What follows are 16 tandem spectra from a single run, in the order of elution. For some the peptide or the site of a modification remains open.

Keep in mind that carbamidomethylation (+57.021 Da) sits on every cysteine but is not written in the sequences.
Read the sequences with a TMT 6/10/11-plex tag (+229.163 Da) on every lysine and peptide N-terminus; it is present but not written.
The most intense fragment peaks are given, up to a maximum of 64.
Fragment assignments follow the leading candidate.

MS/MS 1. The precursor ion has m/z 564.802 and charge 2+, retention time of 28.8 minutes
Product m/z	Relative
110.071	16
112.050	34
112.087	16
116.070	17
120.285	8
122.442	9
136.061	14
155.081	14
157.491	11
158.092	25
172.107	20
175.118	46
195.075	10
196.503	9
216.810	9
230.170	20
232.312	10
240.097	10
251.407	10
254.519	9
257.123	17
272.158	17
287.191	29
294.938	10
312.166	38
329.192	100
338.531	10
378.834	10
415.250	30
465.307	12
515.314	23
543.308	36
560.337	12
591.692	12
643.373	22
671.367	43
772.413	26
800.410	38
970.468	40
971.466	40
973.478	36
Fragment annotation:
175.12	y1 +R
329.19	y3 +PG
287.19	b1 +G
415.25	b2 +Q
543.31	b3 +Q
671.37	b4 +Q
800.41	b5 +E
158.09	y1-NH3
312.17	y3-NH3
515.31	a3
643.37	a4
772.41	a5
155.08	int PG
257.12	int QQ
112.09	imm(R-NH3)
230.17	whole tag
Best match: GQQQEPGR (confidence 80%); none of these (confidence 20%)
Precursor neutral mass: 1127.589 Da

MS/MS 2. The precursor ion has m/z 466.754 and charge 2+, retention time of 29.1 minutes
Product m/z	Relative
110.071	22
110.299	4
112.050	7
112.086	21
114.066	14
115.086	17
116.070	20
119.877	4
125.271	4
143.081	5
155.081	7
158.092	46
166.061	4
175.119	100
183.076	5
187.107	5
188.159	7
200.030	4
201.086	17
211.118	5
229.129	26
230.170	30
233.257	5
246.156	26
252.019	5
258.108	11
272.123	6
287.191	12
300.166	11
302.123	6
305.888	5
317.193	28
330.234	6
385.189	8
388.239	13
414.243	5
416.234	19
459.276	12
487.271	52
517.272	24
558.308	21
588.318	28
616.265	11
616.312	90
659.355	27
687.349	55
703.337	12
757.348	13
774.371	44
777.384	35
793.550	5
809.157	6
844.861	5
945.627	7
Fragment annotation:
175.12	y1 +R
246.16	y2 +A
317.19	y3 +A
517.27	y5 +AE
287.19	b1 +G
416.23	b2 +E
487.27	b3 +A
616.31	b4 +E
687.35	b5 +A
158.09	y1-NH3
229.13	y2-NH3
300.17	y3-NH3
388.24	a2
459.28	a3
588.32	a4
659.36	a5
115.09	int AA-CO
143.08	int AA
183.08	int EA-H2O
201.09	int EA
272.12	int AEA
112.09	imm(R-NH3)
230.17	whole tag
Best match: GEAEAAR (confidence 80%); none of these (confidence 20%)
Precursor neutral mass: 931.493 Da

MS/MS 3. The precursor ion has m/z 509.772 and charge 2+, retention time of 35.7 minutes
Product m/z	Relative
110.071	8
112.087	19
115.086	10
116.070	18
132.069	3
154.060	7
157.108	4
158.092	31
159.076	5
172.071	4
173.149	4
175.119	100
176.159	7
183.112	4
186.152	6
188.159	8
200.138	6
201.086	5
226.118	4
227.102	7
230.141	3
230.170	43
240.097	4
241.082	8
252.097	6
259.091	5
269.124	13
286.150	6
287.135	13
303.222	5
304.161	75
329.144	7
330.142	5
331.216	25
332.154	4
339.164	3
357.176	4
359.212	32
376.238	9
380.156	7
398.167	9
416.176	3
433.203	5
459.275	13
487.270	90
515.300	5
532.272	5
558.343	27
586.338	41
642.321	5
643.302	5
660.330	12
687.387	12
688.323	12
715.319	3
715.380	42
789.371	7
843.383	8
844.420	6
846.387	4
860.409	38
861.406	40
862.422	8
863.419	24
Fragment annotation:
175.12	y1 +R
304.16	y2 +E
433.20	y3 +E
688.32	y6 +PSA
331.22	b1 +T
515.30	b3 +PS
586.34	b4 +A
715.38	b5 +E
844.42	b6 +E
157.11	y1-H2O
158.09	y1-NH3
286.15	y2-H2O
287.14	y2-NH3
416.18	y3-NH3
303.22	a1
558.34	a4
687.39	a5
112.09	imm(R-NH3)
230.17	whole tag
Best match: TPSAEER (confidence 50%); none of these (confidence 50%)
Precursor neutral mass: 1017.529 Da

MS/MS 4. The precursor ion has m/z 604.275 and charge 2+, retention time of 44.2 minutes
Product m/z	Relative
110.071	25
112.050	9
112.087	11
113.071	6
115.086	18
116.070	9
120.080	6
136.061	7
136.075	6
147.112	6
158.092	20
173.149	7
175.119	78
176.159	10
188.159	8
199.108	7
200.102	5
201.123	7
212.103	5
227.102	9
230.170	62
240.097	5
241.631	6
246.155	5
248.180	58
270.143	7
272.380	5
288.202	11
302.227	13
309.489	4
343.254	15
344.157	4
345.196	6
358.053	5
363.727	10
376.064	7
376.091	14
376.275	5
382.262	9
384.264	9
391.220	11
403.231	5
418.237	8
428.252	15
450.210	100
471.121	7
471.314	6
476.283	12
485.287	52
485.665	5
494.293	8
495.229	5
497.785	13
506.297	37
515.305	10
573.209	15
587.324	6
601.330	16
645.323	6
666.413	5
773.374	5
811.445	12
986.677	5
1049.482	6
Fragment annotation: -
Best match: unidentified
Precursor neutral mass: 1206.535 Da

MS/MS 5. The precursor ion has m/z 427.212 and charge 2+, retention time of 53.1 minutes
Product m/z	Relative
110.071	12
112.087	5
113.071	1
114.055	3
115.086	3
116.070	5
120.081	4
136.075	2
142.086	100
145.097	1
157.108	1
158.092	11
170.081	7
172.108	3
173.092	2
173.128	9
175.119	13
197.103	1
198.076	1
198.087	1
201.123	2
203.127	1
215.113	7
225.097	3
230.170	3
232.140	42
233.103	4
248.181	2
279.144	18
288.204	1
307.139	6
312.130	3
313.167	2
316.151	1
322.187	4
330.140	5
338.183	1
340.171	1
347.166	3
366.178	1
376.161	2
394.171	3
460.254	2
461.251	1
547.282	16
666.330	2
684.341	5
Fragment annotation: -
Best match: unassigned
Precursor neutral mass: 852.409 Da

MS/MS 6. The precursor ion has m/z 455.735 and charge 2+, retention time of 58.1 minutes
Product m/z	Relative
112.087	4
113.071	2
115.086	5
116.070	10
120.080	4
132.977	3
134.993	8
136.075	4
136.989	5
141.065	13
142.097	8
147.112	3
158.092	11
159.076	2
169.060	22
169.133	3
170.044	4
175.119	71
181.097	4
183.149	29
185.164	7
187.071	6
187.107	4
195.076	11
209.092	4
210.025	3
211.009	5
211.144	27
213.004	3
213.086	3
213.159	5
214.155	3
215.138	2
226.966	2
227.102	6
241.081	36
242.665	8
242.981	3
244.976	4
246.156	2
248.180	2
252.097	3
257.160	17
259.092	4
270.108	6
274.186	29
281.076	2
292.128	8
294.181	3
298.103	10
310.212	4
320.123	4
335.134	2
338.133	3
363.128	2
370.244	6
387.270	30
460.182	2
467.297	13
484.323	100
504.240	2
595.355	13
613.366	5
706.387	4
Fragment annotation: -
Best match: no reliable match
Precursor neutral mass: 909.455 Da

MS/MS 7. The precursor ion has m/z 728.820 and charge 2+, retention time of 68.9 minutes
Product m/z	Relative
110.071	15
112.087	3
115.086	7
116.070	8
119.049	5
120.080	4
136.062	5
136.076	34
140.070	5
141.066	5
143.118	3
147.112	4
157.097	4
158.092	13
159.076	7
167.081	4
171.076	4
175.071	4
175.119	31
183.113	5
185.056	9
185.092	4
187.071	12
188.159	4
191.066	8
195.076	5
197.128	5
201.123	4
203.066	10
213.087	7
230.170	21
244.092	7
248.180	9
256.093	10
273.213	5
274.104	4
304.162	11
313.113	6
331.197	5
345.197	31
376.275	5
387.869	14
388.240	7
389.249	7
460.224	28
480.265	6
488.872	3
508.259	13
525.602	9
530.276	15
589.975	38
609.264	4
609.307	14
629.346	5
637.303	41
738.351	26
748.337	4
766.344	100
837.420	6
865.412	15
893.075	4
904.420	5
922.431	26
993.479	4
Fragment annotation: -
Best match: unidentified
Precursor neutral mass: 1455.625 Da

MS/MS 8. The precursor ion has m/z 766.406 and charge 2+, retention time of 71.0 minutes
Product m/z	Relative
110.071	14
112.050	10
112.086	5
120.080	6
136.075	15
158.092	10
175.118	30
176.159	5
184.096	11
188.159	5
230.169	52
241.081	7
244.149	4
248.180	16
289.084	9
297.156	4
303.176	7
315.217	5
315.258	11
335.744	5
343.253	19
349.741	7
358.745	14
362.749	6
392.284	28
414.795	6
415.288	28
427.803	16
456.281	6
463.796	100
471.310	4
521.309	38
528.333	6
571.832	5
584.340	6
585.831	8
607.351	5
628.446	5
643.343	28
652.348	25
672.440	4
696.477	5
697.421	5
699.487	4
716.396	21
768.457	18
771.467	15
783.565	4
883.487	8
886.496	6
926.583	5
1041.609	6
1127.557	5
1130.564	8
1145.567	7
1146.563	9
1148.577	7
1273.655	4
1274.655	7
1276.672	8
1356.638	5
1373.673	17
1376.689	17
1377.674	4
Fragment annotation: -
Best match: not identified
Precursor neutral mass: 1530.797 Da

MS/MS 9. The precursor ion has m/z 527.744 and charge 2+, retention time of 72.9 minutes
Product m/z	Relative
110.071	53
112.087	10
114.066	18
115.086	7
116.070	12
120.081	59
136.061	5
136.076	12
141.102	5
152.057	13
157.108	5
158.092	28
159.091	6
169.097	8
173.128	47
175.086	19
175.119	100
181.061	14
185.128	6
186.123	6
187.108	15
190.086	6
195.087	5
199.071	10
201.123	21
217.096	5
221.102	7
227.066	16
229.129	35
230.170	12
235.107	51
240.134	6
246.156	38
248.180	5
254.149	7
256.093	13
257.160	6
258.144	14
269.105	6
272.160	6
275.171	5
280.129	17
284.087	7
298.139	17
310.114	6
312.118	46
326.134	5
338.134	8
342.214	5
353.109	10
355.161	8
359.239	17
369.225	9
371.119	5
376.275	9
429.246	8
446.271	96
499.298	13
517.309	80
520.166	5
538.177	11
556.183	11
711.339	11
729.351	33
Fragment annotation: -
Best match: unknown
Precursor neutral mass: 1053.473 Da

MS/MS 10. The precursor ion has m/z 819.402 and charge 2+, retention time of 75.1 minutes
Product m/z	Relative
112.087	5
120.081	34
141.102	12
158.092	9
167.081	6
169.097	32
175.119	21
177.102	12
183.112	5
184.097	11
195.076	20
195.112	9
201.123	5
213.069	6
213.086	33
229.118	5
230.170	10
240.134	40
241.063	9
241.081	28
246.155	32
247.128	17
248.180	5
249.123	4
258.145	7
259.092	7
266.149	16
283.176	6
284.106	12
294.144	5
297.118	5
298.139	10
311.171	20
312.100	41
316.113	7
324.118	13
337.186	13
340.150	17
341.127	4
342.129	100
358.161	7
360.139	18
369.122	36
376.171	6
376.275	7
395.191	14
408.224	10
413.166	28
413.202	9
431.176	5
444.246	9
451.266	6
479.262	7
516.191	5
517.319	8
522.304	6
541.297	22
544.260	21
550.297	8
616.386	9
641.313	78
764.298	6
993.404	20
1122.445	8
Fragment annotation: -
Best match: no confident match
Precursor neutral mass: 1636.789 Da

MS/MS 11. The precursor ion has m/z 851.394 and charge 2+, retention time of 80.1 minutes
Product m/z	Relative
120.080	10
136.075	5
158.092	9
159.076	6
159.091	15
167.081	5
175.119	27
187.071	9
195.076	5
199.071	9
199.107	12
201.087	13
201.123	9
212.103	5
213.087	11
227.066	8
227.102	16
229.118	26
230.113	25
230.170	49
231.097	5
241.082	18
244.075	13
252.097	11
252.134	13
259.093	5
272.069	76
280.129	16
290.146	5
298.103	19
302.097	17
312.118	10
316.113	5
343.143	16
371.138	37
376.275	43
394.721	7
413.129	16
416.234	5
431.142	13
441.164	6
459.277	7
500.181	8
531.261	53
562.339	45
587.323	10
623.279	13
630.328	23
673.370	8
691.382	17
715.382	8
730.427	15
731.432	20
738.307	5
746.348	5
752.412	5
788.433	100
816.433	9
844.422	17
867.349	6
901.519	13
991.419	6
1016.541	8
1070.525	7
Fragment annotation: -
Best match: no reliable match
Precursor neutral mass: 1700.773 Da

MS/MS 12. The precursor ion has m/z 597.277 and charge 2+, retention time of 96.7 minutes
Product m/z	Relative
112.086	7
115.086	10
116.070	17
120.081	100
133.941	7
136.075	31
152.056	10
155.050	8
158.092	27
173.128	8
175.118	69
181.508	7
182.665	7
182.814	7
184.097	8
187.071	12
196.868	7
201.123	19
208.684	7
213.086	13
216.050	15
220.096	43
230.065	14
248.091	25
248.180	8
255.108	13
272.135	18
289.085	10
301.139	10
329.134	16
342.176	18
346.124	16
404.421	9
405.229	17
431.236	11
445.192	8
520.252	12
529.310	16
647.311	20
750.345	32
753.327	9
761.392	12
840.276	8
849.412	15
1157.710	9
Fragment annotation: -
Best match: none found
Precursor neutral mass: 1192.539 Da

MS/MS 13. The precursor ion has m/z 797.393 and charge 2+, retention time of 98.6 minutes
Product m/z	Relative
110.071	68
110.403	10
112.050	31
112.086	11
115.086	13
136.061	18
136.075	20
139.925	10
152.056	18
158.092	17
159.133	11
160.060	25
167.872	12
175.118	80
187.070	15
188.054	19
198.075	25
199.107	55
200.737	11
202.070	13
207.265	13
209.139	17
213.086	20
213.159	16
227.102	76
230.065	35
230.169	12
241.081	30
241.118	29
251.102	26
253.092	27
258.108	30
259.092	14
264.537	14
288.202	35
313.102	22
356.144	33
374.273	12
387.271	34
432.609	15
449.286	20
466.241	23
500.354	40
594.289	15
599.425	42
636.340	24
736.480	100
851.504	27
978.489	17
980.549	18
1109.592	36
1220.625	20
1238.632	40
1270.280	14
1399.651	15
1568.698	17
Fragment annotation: -
Best match: unknown
Precursor neutral mass: 1592.771 Da

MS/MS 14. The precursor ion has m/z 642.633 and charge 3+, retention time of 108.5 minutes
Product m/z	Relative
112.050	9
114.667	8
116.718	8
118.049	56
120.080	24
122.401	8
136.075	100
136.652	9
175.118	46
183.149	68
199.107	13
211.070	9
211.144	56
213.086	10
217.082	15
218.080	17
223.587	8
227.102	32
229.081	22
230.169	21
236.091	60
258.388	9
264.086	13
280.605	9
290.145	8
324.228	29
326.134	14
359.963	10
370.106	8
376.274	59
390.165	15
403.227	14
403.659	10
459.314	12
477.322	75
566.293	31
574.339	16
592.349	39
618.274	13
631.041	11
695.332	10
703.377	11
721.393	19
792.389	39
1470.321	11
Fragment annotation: -
Best match: not identified
Precursor neutral mass: 1924.877 Da

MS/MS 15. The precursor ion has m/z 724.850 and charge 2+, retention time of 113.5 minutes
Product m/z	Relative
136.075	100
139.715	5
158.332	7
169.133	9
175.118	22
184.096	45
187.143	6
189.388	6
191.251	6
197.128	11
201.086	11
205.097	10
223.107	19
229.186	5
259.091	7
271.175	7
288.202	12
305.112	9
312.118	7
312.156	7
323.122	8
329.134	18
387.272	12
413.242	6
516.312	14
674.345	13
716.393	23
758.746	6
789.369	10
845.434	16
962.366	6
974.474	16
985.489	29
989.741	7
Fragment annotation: -
Best match: unknown
Precursor neutral mass: 1447.685 Da

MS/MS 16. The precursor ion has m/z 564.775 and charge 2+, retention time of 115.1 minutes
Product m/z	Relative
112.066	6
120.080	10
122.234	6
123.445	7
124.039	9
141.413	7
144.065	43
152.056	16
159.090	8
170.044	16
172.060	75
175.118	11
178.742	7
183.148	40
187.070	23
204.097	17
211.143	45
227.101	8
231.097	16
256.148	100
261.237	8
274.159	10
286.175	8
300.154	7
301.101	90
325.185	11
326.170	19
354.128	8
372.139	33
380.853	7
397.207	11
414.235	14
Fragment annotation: -
Best match: unassigned
Precursor neutral mass: 1127.535 Da

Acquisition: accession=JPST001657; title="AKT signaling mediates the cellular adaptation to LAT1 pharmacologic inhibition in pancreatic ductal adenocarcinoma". In terms of species, the sample is from Homo sapiens. Digestion was done with trypsin. Spectra were acquired on Q Exactive.